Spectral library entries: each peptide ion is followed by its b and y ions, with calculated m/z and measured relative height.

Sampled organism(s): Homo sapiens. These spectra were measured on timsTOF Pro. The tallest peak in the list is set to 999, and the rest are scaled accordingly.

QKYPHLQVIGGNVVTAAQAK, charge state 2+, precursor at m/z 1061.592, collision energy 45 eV
218.1499 196 y2+
346.2085 111 y3+
417.2456 282 y4+
420.2242 692 b3+
488.2827 94 y5+
517.2769 580 b4+
589.3304 999 y6+
654.3358 384 b5+
688.3988 299 y7+
767.4199 85 b6+
787.4672 427 y8+
994.5469 452 b8+
1015.5531 632 y11+
1128.6372 171 y12+
1355.7642 521 y14+

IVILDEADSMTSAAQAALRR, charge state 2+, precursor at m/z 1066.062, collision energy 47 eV
213.1598 735 b2+
439.3279 452 b4+
554.3548 434 b5+
586.3784 679 y5+
785.4741 509 y7+
856.5112 207 y8+
869.4615 999 b8+

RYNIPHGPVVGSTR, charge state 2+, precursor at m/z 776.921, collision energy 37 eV
363.1987 587 y3+
420.2201 639 y4+
434.2146 319 b3+
519.2885 741 y5+
547.2987 649 b4+
772.4312 999 y8+
781.4104 402 b6+
838.4318 443 b7+
909.4901 103 y9+
1006.5428 258 y10+

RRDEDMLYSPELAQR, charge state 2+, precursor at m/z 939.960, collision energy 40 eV
428.2365 630 b3+
487.2987 815 y4+
557.2791 999 b4+
672.3060 615 b5+
803.3464 738 b6+
916.4305 353 b7+
1166.5259 369 b9+
1322.6409 200 y11+

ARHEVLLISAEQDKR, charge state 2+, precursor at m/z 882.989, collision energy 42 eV
303.2139 999 y2+
546.2994 233 y4+
706.3995 383 b6+
746.3792 551 y6+
833.4112 243 y7+
932.5676 205 b8+
946.4952 233 y8+
1219.6793 112 b11+
1400.7744 187 y12+
1462.7649 93 b13+

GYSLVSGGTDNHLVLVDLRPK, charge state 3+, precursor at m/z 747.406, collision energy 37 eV
221.0921 182 b2+
308.1241 289 b3+
400.2667 256 y3+
420.7687 194 y7++
421.2082 223 b4+
513.3508 574 y4+
520.2766 157 b5+
594.7676 165 b12++
595.3744 227 y10++
607.3086 99 b6+
628.3777 400 y5+
651.3097 239 b13++
652.3959 169 y11++
664.3301 153 b7+
709.9094 116 y12++
721.3515 41 b8+
727.4461 153 y6+
757.3859 190 b15++
760.4332 376 y13++
788.9439 301 y14++
817.4547 277 y15++
840.5302 252 y7+
860.9706 999 y16++
910.5049 322 y17++
939.5986 169 y8+
967.0469 367 y18++
1010.5629 186 y19++
1052.6826 186 y9+
1188.5280 198 b12+
1189.7416 161 y10+

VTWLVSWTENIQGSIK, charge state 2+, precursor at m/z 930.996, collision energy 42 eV
260.1969 658 y2+
347.2289 152 y3+
387.2027 525 b3+
404.2504 702 y4+
500.2867 999 b4+
532.3090 645 y5+
599.3552 613 b5+
645.3930 354 y6+
686.3872 519 b6+
759.4359 215 y7+
888.4785 145 y8+
973.5142 272 b8+
989.5262 588 y9+
1175.6055 76 y10+
1262.6376 480 y11+
1329.6837 82 b11+
1361.7059 70 y12+

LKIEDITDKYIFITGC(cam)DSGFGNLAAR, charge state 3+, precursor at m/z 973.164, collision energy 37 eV
317.1932 581 y3+
355.2704 245 b3+
430.2773 408 y4+
484.3130 112 b4+
544.3202 357 y5+
584.2642 510 y11++
599.3399 652 b5+
601.3416 479 y6+
663.2988 887 y13++
666.8741 224 b11++
712.4240 387 b6+
719.8408 285 y14++
740.4083 296 b12++
748.4100 652 y7+
793.3750 408 y15++
796.9504 316 b13++
805.4315 275 y8+
813.4716 102 b7+
847.4742 999 b14++
849.9171 224 y16++
875.9849 918 b15++
892.4636 316 y9+
956.0002 245 b16++
995.4962 500 y18++
1007.4905 500 y10+
1013.5137 449 b17++
1057.0298 703 b18++
1085.5404 377 b19++
1103.5334 336 y20++
1217.5890 714 y22++
1224.5426 418 y12+
1282.1104 601 y23++
1301.1489 204 b23++
1325.5903 245 y13+
1332.7410 102 b11+
1336.6675 530 b24++
1338.6523 408 y24++
1585.7428 306 y15+

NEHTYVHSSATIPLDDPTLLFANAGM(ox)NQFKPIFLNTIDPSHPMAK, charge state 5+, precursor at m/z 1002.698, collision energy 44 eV
381.1517 472 b3+
384.1971 344 y7++
441.1987 999 b7++
441.7105 472 y8++
446.2432 419 y4+
482.1994 277 b4+
528.2307 304 b9++
563.7493 635 b10++
605.7979 446 y11++
614.2731 472 b11++
662.3399 135 y12++
670.3341 486 y6+
670.8151 67 b12++
719.3415 446 b13++
744.3311 223 b6+
767.3868 324 y7+
775.8835 283 b14++
833.3970 142 b15++
840.9425 189 y15++
881.3900 209 b7+
882.4138 270 y8+
890.9105 540 b16++
904.9900 344 y16++
978.5242 385 y17++
989.9607 175 b18++
995.4979 67 y9+
1042.5535 196 y18++
1046.5027 310 b19++
1099.5750 142 y19++
1103.0448 358 b20++
1173.0927 405 y20++
1176.5790 203 b21++
1201.6034 162 y21++
1210.5885 378 y11+
1227.5389 74 b11+
1237.1219 175 y22++
1294.1434 310 y23++
1329.6620 162 y24++
1340.6229 324 b12+
1403.1962 378 y25++

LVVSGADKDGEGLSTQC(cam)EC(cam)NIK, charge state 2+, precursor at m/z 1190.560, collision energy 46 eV
312.2282 518 b3+
534.2704 999 y4+
642.3457 392 b7+
663.3130 428 y5+
770.4407 731 b8+
885.4677 178 b9+
1071.5317 910 b11+

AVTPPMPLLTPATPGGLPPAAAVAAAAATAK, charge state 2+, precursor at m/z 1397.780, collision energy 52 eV
319.1976 999 y3+
390.2347 301 y4+
461.2718 554 y5+
466.2660 132 b5+
532.3090 518 y6+
597.3065 770 b6+
603.3461 806 y7+
674.3832 132 y8+
773.4516 120 y9+
807.4433 253 b8+
920.5274 710 b9+
1021.5751 626 b10+
1180.6685 481 y14+
1189.6649 325 b12+
1290.7126 614 b13+
1504.8483 144 y18+
1614.8923 265 b17+

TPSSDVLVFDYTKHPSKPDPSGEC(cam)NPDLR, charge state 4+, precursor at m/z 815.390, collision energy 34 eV
199.1077 446 b2+
286.1397 617 b3+
288.2030 999 y2+
373.1718 631 b4+
452.2031 489 y7++
488.1987 269 b5+
500.2827 369 y4+
572.7562 942 y10++
587.2672 482 b6+
614.3256 567 y5+
678.7961 361 y12++
700.3512 298 b7+
742.8436 220 y13++
774.3563 694 y6+
786.3596 978 y14++
795.8936 241 b14++
799.4196 163 b8+
834.8859 418 y15++
903.3989 418 y7+
903.4154 475 y16++
946.4880 142 b9+
951.9835 397 b17++
960.4203 468 y8+
1047.4524 85 y9+
1058.0233 326 b19++
1061.5150 312 b10+
1099.5184 496 y19++
1144.5051 156 y10+
1157.0319 269 y20++
1230.5660 708 y21++
1356.5848 432 y12+
1453.7209 78 b13+

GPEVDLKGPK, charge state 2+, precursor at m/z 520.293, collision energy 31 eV
284.1241 387 b3+
301.1870 765 y3+
383.1925 513 b4+
429.2820 351 y4+
498.2195 135 b5+
542.3661 999 y5+
611.3035 126 b6+
657.3930 792 y6+
739.3985 243 b7+
756.4614 549 y7+
796.4199 459 b8+
885.5040 387 y8+
982.5568 99 y9+

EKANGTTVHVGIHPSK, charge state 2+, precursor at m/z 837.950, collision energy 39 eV
234.1448 450 y2+
329.1819 560 b3+
331.1976 999 y3+
443.2249 296 b4+
468.2565 659 y4+
500.2463 922 b5+
601.2940 417 b6+
638.3621 252 y6+
702.3417 121 b7+
737.4304 373 y7+
801.4101 483 b8+
874.4894 571 y8+
938.4690 362 b9+
973.5578 318 y9+
1037.5375 220 b10+
1074.6055 516 y10+
1094.5590 362 b11+
1207.6429 560 b12+
1344.7019 263 b13+
1346.7175 230 y13+